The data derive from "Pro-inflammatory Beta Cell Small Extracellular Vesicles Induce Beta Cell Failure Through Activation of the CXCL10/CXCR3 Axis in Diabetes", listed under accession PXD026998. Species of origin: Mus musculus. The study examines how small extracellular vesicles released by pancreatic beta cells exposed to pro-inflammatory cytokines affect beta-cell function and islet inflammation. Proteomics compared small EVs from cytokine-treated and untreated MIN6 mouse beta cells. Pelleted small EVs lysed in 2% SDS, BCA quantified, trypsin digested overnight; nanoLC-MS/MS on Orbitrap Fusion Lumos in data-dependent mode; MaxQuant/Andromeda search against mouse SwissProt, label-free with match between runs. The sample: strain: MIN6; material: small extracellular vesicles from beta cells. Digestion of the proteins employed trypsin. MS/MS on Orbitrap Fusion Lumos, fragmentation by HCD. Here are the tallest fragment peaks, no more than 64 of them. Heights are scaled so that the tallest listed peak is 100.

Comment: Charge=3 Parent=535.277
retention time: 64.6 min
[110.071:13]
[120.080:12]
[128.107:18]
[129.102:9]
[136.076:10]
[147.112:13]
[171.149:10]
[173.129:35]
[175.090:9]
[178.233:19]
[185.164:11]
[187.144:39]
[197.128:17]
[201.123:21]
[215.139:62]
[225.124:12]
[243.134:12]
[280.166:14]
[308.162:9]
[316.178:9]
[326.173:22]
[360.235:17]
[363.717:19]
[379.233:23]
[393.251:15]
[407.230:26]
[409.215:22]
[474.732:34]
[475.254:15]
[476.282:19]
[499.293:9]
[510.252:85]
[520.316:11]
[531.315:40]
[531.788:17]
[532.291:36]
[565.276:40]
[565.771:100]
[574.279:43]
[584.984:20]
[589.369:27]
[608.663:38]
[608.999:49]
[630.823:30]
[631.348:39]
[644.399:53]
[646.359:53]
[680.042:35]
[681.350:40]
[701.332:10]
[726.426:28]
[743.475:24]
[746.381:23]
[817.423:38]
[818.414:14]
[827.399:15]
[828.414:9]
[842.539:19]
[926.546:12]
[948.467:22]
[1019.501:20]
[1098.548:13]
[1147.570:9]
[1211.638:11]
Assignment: ELTLQAMADGVN(deam)KGR - almost certain
PTMs: deamidation on N12; Explained intensity: 43%; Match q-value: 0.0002; Protein: Neuroendocrine convertase 2 (Pcsk2, P21661); Protein positions: 282-296; Taxon: Mus musculus; Observed mass: 1602.809 Da
Peak identities:
y3 +KGR	360.24
y4 +N(deam)	475.25
y6 +GV	631.35
y6^2	316.18
y7 +D	746.38
y8 +A	817.42
y8^2	409.22
y9 +M	948.47
y9^2	474.73
y10 +A	1019.50
y10^2	510.25
y11 +Q	1147.57
y11^2	574.28
y12^2 +L	630.82
y13^2 +T	681.35
b2 +EL	243.13
y11-H2O^2	565.28
y11-NH3^2	565.77
b2-H2O	225.12
b3-H2O	326.17
a2	215.14